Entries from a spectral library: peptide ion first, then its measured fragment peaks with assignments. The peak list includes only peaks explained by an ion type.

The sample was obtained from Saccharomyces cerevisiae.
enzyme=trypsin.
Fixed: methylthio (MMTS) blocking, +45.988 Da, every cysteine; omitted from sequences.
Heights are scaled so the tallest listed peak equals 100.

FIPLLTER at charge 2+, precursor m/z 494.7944
120.08	100	imm. F
175.12	16	y(1)
233.17	59	a(2)
261.16	5	b(2)
324.23	4	IPL internal
364.72	18	y(6)^2
405.21	9	y(3)
518.29	40	y(4)
631.38	27	y(5)
728.43	53	y(6)
Reliability: 0.99

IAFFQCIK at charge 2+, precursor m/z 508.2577
101.07	12	imm. Q
120.08	100	imm. F
129.10	17	y(1)-18
147.11	18	y(1)
157.13	62	a(2)
185.13	35	b(2)
219.12	7	AF internal
235.09	5	CI-28 internal
260.20	8	y(2)
263.09	9	CI internal
276.14	9	FQ internal
391.15	7	QCI internal
409.20	20	y(3)
423.20	21	FFQ internal
519.24	10	y(4)-18
520.23	16	y(4)-17
537.25	21	y(4)
572.20	11	FFQC internal
684.32	40	y(5)
831.39	57	y(6)
902.43	47	y(7)
Reliability: 0.99

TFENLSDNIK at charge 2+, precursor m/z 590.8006
102.06	7	imm. E
120.08	96	imm. F
129.10	42	y(1)-18
130.09	16	y(1)-17
147.11	23	y(1)
221.13	100	a(2)
249.13	23	b(2)
374.24	16	y(3)
576.30	23	y(5)
689.39	8	y(6)
803.43	20	y(7)
915.46	8	y(8)-17
932.47	31	y(8)
Reliability: 0.90